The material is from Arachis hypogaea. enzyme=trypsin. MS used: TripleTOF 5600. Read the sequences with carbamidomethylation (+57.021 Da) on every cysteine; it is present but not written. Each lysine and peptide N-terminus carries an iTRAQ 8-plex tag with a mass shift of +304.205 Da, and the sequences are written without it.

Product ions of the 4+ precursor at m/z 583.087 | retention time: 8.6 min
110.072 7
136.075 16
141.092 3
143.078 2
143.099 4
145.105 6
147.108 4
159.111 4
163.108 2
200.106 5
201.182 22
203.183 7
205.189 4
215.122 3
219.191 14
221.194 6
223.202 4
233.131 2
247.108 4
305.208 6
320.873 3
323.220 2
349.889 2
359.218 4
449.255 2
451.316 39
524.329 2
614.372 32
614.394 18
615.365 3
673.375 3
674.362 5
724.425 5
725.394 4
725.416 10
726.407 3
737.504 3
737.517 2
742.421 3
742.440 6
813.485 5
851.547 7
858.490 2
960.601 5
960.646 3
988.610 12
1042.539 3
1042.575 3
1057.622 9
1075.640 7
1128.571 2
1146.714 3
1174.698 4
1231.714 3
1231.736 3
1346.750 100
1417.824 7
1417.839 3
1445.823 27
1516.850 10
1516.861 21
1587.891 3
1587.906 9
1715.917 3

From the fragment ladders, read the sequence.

Taking the precursor at m/z 583.087 with its charge of 4+, we get a neutral mass of 2328.319 Da.

y ladder as read from the C-terminus, with water plus a proton (19.018) as the base:
y1 451.316: +432.298 = K(+304.21)
y2 614.372: +163.056 = Y
y3 742.440: +128.068 = Q
y4 813.485: +71.045 = A
From the last y ion to the intact peptide (MH+): 1515.84 = residues not identified by this step

b series, N-terminal residue first, counted from a proton (1.007):
b1 737.517: +736.510 = K(+304.21) with the terminal +304.21
b 851.547: +114.030 = a gap consistent with N, or G + G
b 988.610: +137.063 = H
b 1075.640: +87.030 = S
b 1174.698: +99.058 = V
b 1231.736: +57.038 = G
b 1346.750: +115.014 = D
b 1445.823: +99.073 = V
b 1516.861: +71.038 = A
b 1587.906: +71.045 = A
Gap between the last b ion and the whole peptide (MH+, less water): 723.41 = residues not identified by this step

The steps fix K{114.030}HSVGDVAAQYK, where a mass stands for residues that they leave open.

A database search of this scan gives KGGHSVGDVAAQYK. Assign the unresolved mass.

GG weighs 114.043, for the gap of 114.030.
Calculated mass 2328.332 Da; observed 2328.319 Da.

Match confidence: 0.99
Peak annotations: 451.32: y(1), 614.37: y(2), 742.44: y(3), 813.49: y(4), 737.52: b(1), 851.55: b(3), 988.61: b(4), 1075.64: b(5), 359.22: b(5)(3+), 1174.70: b(6), 1231.74: b(7), 1346.75: b(8), 1445.82: b(9), 1516.86: b(10), 1587.91: b(11), 858.49: b(12)(2+), 724.43: y(3)-18, 725.42: y(3)-17, 1057.62: b(5)-18, 1146.71: a(6), 1417.82: a(9), 110.07: imm(H), 136.08: imm(Y)